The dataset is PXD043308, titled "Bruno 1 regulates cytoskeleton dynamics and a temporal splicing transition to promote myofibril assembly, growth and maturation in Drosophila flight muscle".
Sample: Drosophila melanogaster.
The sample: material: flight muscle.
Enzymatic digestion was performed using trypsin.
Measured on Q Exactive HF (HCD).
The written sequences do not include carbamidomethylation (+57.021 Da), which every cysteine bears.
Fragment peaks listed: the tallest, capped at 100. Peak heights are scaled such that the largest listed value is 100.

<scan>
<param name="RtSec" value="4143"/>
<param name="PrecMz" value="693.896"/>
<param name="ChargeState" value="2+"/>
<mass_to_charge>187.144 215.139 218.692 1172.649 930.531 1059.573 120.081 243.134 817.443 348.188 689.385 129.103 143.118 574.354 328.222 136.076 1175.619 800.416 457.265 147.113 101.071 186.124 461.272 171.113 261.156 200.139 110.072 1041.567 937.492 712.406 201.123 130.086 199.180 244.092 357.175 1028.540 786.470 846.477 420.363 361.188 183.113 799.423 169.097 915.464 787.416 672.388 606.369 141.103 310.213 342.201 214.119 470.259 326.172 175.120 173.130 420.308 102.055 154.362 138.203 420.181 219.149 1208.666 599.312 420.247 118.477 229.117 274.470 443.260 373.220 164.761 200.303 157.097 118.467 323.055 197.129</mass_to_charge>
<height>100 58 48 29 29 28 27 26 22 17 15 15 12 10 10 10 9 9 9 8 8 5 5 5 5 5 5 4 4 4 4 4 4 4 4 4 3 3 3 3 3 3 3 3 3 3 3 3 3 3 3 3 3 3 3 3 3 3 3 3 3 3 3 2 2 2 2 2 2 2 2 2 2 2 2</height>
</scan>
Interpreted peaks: imm(Q) (101.071), imm(E) (102.055), y1-18 (129.103), y1-17 (130.086), y1 (147.113), int LS-28 (173.130), int LS-18 (183.113), y2-18 (186.124), a2 (187.144), b2-18 (197.129), int LS (201.123), b2 (215.139), int DL (229.117), int IE (243.134), int QD (244.092), y3 (261.156), b3-18 (310.213), b3 (328.222), int DLL (342.201), y4 (348.188), int IQD (357.175), y5-18 (443.260), b4 (457.265), y5 (461.272), int IQDL (470.259), y6 (574.354), y7 (689.385), y8-18 (799.423), y8-17 (800.416), y8 (817.443), y9 (930.531), y10-18 (1041.567), y10 (1059.573), y11 (1172.649)
Best candidate: TIIEIQDLLSGGK 99%
Elemental formula: C61H107N15O21 | Monoisotopic mass: 1385.7766 Da | Backbone bonds with an ion: 10 of 12 | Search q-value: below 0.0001 | Species: Drosophila melanogaster | Measured neutral mass: 1385.777 Da | Order taken from the database: T1-I2